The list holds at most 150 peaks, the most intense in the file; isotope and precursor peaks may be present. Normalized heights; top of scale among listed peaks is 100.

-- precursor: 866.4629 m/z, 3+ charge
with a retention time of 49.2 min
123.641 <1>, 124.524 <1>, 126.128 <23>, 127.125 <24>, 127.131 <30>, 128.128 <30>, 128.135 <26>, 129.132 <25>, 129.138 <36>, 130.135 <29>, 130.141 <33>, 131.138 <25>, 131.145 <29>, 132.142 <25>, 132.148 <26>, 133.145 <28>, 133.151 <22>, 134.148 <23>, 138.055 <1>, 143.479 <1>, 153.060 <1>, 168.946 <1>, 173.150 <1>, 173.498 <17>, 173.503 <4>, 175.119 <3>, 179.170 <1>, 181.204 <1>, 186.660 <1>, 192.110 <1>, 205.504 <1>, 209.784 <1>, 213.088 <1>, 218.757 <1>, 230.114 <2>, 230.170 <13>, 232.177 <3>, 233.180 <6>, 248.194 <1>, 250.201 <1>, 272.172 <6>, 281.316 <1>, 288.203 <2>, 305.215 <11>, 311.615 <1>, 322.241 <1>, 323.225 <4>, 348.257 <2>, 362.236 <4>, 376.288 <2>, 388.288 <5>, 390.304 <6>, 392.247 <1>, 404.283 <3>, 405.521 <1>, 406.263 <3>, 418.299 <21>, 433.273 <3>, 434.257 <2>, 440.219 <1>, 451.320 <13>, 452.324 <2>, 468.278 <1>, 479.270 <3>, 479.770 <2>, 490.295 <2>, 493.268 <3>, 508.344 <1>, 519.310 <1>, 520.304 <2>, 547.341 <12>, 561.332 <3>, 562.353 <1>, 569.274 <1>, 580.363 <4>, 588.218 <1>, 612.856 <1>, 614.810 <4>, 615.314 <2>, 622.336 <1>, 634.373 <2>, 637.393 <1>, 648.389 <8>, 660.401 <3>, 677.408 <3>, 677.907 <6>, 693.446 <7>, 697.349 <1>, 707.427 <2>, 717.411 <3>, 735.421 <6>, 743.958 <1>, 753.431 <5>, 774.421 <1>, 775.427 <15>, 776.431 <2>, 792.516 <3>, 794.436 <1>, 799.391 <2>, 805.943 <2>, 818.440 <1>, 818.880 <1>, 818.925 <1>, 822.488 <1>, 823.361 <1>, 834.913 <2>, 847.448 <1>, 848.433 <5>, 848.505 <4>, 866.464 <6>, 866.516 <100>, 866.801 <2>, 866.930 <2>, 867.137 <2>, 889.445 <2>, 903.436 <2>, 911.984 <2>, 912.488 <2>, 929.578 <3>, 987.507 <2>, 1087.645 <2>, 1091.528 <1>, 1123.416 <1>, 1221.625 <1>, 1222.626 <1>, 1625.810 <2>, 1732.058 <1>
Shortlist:
  (+304.21)-GGAAVDPDSGLEHSAHVLEK(+304.21)	0.98
Modifications: a TMTpro tag on the N-terminus and a TMTpro tag on K20
Share of listed intensity explained: 62%
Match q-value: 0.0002
From protein: Poly [ADP-ribose] polymerase 1 (Parp1, P27008)
Measured neutral mass: 2596.367 Da
Annotation: 126.128 reporter, 127.125 reporter, 127.131 reporter, 128.128 reporter, 128.135 reporter, 129.132 reporter, 129.138 reporter, 130.135 reporter, 130.141 reporter, 131.138 reporter, 131.145 reporter, 132.142 reporter, 132.148 reporter, 133.145 reporter, 133.151 reporter, 134.148 reporter, 305.215 tag ion, 362.236 b1, 451.320 y1, 452.324 y1 isotope, 490.295 b3, 561.332 b4, 562.353 y2-H2O, 580.363 y2, 612.856 y8^2+, 660.401 b5, 693.446 y3, 753.431 y11-H2O^2+, 775.427 b6, 776.431 b6 isotope, 792.516 y4, 799.391 b14^2+, 805.943 y12^2+, 834.913 b15^2+, 866.464 precursor^3+, 866.801 precursor^3+ isotope, 867.137 precursor^3+ 2nd isotope, 903.436 b16^2+, 911.984 y14^2+, 912.488 y14^2+ isotope, 929.578 y5, 987.507 b8, 1087.645 y7

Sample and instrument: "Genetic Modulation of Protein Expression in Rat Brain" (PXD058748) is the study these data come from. The sample originates from Rattus norvegicus. Conditions of this sample: material: whole brain. The digestion used trypsin. The fragmentation method was HCD, and the measurements were made on Orbitrap Fusion.